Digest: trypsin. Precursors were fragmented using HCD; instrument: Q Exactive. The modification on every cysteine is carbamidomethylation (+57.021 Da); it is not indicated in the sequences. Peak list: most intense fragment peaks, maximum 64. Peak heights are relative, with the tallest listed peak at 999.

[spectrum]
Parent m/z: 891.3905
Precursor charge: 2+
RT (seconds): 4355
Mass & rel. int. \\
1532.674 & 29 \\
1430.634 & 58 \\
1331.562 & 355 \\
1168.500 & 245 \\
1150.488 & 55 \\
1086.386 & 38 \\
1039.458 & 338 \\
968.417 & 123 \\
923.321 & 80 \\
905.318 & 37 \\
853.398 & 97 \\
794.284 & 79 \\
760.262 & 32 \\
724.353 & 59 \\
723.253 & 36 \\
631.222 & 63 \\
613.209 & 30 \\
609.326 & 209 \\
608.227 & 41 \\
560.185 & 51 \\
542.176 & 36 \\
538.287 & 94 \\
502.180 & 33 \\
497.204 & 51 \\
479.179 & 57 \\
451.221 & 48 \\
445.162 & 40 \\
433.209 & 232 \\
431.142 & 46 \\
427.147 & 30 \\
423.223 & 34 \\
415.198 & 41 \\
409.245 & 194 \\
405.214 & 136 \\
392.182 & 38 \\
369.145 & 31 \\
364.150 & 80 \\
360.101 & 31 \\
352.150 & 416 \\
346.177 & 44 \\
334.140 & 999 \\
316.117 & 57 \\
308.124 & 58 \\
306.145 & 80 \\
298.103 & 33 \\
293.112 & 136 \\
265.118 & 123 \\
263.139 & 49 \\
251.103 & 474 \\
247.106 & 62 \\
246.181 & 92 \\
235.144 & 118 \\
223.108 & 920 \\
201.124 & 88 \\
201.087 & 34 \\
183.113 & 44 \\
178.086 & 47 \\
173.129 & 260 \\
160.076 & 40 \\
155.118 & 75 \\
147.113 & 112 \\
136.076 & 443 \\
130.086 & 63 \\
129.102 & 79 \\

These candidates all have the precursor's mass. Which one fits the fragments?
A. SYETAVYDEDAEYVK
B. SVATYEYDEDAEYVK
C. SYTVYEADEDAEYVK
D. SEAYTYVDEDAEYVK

The answer is C.

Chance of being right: 99%
Ions assigned: y1 = 147.113, y2 = 246.181, y3 = 409.245, y4 = 538.287, y5 = 609.326, y6 = 724.353, y7 = 853.398, y8 = 968.417, y9 = 1039.458, y10 = 1168.500, y11 = 1331.562, y12 = 1430.634, b2 = 251.103, b3 = 352.150, b4 = 451.221, y1-H2O = 129.102, y1-NH3 = 130.086, y10-H2O = 1150.488, b3-H2O = 334.140, b4-H2O = 433.209, a2 = 223.108, a4 = 423.223, int. TV-CO = 173.129, int. TV-H2O = 183.113, int. EA = 201.087, int. TV = 201.124, int. VY-CO = 235.144, int. YT-H2O = 247.106, int. VY = 263.139, int. YT = 265.118, int. YE = 293.112, int. DED = 360.101, int. YEA = 364.150, int. VYE = 392.182, int. ADED = 431.142, int. YEAD = 479.179, imm Y = 136.076